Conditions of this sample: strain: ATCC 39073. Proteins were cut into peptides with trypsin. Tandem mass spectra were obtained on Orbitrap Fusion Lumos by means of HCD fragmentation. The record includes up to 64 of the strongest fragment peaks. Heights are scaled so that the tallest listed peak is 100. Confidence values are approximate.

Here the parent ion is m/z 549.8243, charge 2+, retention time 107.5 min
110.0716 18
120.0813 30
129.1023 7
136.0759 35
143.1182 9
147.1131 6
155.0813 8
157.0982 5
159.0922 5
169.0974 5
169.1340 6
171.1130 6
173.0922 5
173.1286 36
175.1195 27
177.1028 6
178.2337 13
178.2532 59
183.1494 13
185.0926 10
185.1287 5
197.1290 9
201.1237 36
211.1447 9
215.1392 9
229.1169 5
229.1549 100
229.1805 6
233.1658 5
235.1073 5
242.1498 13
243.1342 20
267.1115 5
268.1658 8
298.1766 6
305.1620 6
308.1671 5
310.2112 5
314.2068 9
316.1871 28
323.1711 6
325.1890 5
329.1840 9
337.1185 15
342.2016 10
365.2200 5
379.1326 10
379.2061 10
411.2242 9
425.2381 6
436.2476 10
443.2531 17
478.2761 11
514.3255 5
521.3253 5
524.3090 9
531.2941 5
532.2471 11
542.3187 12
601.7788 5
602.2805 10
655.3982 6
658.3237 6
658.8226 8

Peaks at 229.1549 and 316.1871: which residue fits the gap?
The gap equals 87.0322 and corresponds to serine (S), which has a residue mass of 87.0320.

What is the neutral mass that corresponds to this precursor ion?
1097.634 Da [(m/z − 1.00728) × 2].

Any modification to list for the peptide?
No, none.

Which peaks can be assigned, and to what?
- y2, 229.15
- b2, 201.12
- a2, 173.13
- y3, 316.19
- b4, 443.25
- b5, 542.32
- int(LEV), 342.20
- int(LQS), 329.18
- b5-18, 524.31
- y2-18, 211.14
- b3, 314.21
- b6, 655.40
- b4-18, 425.24
- y3-18, 298.18
- a5, 514.33

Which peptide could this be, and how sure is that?
SLLEVLQSPL
Match probability: 0.99

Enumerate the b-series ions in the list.
b2, b3, b4, b5 and b6.

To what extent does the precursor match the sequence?
+0.7 ppm, based on a calculated m/z of 549.8239.